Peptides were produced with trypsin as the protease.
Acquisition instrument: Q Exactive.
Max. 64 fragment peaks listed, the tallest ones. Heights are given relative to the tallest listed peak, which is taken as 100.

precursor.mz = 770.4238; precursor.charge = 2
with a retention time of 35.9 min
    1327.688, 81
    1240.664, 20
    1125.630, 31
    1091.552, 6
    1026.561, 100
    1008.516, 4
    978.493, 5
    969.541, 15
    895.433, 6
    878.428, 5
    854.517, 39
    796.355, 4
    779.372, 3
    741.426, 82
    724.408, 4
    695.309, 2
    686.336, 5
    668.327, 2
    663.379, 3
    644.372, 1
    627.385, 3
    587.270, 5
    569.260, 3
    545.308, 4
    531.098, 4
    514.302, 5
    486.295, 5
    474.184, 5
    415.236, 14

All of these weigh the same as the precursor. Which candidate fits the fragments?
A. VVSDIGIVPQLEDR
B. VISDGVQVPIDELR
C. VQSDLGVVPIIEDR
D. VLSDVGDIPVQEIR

Selected: D, VLSDVGDIPVQEIR.

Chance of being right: 99%
What each peak is: 545.308 -> y4+, 644.372 -> y5+, 668.327 -> b7-H2O+, 686.336 -> b7+, 724.408 -> y6-NH3+, 741.426 -> y6+, 854.517 -> y7+, 969.541 -> y8+, 1026.561 -> y9+, 1125.630 -> y10+, 1240.664 -> y11+, 1327.688 -> y12+